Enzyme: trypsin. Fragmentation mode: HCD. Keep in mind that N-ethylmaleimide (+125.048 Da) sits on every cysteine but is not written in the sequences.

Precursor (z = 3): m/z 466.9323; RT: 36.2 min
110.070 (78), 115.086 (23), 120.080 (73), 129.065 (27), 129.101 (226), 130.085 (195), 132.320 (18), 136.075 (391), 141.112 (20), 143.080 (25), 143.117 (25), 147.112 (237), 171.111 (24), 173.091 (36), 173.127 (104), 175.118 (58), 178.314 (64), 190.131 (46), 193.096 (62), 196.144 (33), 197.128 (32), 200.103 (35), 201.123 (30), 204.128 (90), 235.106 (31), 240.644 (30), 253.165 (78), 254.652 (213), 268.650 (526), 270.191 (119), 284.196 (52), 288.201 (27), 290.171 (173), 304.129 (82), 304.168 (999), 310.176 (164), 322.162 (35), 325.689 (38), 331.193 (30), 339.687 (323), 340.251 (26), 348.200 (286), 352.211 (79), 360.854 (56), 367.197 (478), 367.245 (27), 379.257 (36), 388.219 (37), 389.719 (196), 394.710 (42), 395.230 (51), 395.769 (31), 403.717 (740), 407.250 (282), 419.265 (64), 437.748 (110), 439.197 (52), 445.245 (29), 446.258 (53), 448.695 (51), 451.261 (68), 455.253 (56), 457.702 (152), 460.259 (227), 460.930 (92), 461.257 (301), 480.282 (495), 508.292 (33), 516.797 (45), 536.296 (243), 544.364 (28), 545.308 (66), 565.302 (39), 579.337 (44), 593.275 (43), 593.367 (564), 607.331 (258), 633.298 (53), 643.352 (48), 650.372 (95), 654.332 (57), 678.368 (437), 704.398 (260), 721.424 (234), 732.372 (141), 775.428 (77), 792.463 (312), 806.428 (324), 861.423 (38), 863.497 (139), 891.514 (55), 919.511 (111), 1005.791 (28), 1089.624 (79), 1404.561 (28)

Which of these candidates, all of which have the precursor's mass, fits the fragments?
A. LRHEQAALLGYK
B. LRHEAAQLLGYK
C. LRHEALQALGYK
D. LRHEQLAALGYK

Answer: B

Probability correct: 99%
Fragment annotation: 304.168: b5^2+ | 403.717: b7^2+ | 593.367: y5 | 268.650: b4^2+ | 480.282: y4 | 367.197: y3 | 678.368: b6 | 136.075: immonium Y | 806.428: b7 | 339.687: b6^2+ | 792.463: y7 | 461.257: parent-NH3^3+ | 407.250: b3 | 704.398: y6-NH3 | 607.331: b5 | 536.296: b4 | 147.112: y1 | 721.424: y6 | 460.259: b8^2+ | 129.101: y1-H2O | 130.085: y1-NH3 | 310.176: y2 | 863.497: y8 | 270.191: b2 | 919.511: b8 | 650.372: a6 | 460.930: parent-H2O^3+ | 204.128: b3^2+ | 1089.624: b10 | 253.165: b2-NH3 | 110.070: immonium H | 775.428: y7-NH3 | 545.308: b10^2+ | 891.514: a8 | 284.196: internal-LLG | 643.352: y11^2+ | 516.797: b9^2+ | 579.337: a5 | 394.710: b7-H2O^2+ | 565.302: y10^2+ | 388.219: y7-NH3^2+ | 379.257: a3 | 200.103: internal-AQ | 508.292: b9-NH3^2+ | 240.644: y4^2+ | 143.117: internal-LG-CO | 143.080: internal-AA | 171.111: internal-LG | 115.086: internal-AA-CO